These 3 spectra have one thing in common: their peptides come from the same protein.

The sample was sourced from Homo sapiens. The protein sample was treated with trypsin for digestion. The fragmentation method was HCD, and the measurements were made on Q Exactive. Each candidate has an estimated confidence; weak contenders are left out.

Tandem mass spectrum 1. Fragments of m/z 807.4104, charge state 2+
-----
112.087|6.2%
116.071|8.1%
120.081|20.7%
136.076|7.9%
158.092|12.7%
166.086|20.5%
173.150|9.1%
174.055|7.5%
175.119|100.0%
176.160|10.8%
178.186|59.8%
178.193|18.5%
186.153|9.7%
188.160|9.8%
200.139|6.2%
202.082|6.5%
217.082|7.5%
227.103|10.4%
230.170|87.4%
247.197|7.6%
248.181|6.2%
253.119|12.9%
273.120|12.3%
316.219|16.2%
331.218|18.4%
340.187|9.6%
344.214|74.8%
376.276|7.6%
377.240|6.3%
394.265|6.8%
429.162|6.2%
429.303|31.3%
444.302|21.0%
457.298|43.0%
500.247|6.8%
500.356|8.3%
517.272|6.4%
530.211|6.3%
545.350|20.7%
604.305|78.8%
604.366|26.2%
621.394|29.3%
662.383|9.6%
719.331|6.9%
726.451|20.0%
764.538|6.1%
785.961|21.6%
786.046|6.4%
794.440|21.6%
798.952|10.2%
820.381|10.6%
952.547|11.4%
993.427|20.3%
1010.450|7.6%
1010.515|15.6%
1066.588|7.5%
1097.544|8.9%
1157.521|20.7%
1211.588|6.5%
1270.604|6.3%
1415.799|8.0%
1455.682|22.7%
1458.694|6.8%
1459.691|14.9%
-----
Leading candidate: (+229.16)-NIFW(+3.99)TDSNLDR (90%)
Assignments: 175.119: y1, 230.170: cleaved tag, 604.305: y5, 344.214: b1, 457.298: b2, 429.303: a2, 604.366: b3, 794.440: b4, 120.081: Imm-F, 1157.521: y9, 993.427: y8-NH3, 316.219: a1, 1010.515: b6, 158.092: y1-NH3, 273.120: y2-NH3, 820.381: y7, 1097.544: b7, 1010.450: y8, 217.082: int. TD, 719.331: y6, 500.247: y4-NH3, 1211.588: b8, 202.082: int. SN, 517.272: y4, 1270.604: y10, 112.087: Imm-R-NH3

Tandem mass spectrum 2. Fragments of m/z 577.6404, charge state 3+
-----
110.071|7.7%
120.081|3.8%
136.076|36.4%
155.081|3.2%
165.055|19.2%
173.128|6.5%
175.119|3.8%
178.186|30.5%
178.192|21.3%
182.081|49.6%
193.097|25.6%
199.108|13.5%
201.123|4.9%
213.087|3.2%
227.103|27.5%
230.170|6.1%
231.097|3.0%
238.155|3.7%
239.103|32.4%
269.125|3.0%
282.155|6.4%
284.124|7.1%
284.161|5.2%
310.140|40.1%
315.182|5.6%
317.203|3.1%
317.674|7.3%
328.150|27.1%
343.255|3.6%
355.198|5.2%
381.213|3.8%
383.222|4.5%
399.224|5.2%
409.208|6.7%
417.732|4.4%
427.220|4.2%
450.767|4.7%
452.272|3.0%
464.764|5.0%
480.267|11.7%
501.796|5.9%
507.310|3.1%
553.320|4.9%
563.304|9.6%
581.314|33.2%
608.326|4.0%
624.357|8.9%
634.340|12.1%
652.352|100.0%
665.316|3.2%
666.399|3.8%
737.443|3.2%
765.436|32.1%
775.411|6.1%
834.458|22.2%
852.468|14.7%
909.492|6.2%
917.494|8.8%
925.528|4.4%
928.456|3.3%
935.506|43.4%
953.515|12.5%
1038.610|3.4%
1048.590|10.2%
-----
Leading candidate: (+229.16)-SYTAISTIPETVGY (99%)
Assignments: 652.352: b4, 182.081: y1, 935.506: b7-H2O, 310.140: int. PET-H2O, 136.076: Imm-Y, 581.314: b3, 239.103: y2, 765.436: b5, 227.103: int. PE, 328.150: int. PET, 834.458: b6-H2O, 852.468: b6, 199.108: int. PE-CO, 953.515: b7, 634.340: b4-H2O, 480.267: b2, 1048.590: b8-H2O, 563.304: b3-H2O, 624.357: a4, 173.128: int. IS-CO, 230.170: cleaved tag, 399.224: int. STIP, 201.123: int. IS, 553.320: a3, 427.220: int. PETV, 213.087: int. ET-H2O, 737.443: a5, 665.316: y6, 317.203: b1, 452.272: a2, 231.097: int. ET

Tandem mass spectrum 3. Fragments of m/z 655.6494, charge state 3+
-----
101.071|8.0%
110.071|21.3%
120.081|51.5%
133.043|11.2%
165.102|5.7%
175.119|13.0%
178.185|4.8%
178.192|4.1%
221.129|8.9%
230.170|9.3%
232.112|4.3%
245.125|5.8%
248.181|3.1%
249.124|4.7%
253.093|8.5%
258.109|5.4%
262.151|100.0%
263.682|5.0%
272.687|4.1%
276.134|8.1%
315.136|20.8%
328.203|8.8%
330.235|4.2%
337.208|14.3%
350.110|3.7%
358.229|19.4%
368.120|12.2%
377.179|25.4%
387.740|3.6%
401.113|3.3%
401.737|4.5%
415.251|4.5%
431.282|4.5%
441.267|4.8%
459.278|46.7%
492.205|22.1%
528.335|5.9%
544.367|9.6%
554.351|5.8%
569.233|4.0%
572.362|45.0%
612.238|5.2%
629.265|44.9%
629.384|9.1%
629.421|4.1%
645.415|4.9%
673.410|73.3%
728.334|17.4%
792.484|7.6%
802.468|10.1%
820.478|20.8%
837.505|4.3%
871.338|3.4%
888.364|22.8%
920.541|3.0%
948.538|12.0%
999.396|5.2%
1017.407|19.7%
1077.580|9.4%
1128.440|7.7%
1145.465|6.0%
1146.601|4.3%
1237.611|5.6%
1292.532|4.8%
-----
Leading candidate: (+229.16)-QTITFQEC(+57.02)VHDDSR (99%)
Assignments: 262.151: y2, 673.410: b4, 120.081: Imm-F, 459.278: b2, 572.362: b3, 629.265: y5, 377.179: y3, 888.364: y7, 492.205: y4, 110.071: Imm-H, 820.478: b5, 315.136: y5++, 1017.407: y8, 358.229: b1, 728.334: y6, 175.119: y1, 368.120: int. HDD, 948.538: b6, 133.043: Imm-C(cam), 802.468: b5-H2O, 544.367: a3, 1077.580: b7, 230.170: cleaved tag, 221.129: int. TF-CO, 253.093: int. HD, 276.134: int. FQ, 101.071: Imm-Q, 1128.440: y9-NH3, 792.484: a5, 1145.465: y9, 245.125: y2-NH3, 554.351: b3-H2O, 1237.611: b8, 258.109: int. QE, 999.396: y8-H2O, 612.238: y5-NH3, 645.415: a4, 441.267: b2-H2O, 1292.532: y10, 249.124: int. TF, 431.282: a2, 330.235: a1, 871.338: y7-NH3, 920.541: a6

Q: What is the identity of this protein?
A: Nidogen-1 (NID1, P14543).

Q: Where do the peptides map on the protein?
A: SYTAISTIPETVGY (469-482), QTITFQECVHDDSR (611-624), NIFWTDSNLDR (1034-1044).

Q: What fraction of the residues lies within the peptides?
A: Covered: 39 of 1247 residues = 3%.